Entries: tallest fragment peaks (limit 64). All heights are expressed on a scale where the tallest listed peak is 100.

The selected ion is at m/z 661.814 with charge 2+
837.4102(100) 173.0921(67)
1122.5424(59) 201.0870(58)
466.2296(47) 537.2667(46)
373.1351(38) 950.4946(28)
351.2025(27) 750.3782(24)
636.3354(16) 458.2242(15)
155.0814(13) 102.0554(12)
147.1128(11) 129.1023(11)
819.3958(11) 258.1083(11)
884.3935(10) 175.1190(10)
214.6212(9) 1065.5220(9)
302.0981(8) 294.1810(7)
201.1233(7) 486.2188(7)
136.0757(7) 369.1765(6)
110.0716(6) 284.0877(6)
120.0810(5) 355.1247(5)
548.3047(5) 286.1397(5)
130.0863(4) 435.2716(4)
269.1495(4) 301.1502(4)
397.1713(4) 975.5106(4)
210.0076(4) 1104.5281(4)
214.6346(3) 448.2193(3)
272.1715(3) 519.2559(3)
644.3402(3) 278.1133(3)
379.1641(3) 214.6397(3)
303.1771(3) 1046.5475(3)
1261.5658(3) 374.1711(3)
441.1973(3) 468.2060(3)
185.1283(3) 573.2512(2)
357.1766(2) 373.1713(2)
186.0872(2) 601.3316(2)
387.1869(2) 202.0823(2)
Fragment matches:
y1 +K	147.11
y2 +F	294.18
y3 +G	351.20
y4 +N(deam)	466.23
y5 +A	537.27
y6 +V	636.34
y7 +N	750.38
y8 +S	837.41
y9 +I	950.49
y10 +D	1065.52
y11 +G	1122.54
b2 +AE	201.09
b3 +G	258.11
b4 +D	373.14
b5 +I	486.22
b6 +S	573.25
y1-H2O	129.10
y1-NH3	130.09
y4-H2O	448.22
y8-H2O	819.40
y11-H2O	1104.53
b4-H2O	355.12
b5-H2O	468.21
a2	173.09
a5	458.22
int. IS	201.12
int. SN	202.08
int. EGD-H2O	284.09
int. GDI	286.14
int. SNV	301.15
int. EGD	302.10
int. GDIS	373.17
E immonium	102.06
F immonium	120.08
Putative peptide: AEGDISNVAN(deam)GFK
Assignment confidence: firm, 99%
Modifications: deamidation on N10
Elemental formula: C56H87N15O22
Theoretical neutral mass: 1321.6150 Da
Share of listed intensity explained: 83%
Cleavages seen: 11 of 12
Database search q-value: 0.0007
Taxon: Homo sapiens
Observed mass: 1321.613 Da

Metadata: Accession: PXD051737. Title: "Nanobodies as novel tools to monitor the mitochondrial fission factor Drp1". The sample under study is from Homo sapiens. The peptides result from digestion with trypsin. Instrument = Q Exactive HF. Fragments with a clear isotope pattern were recalculated as singly charged ions.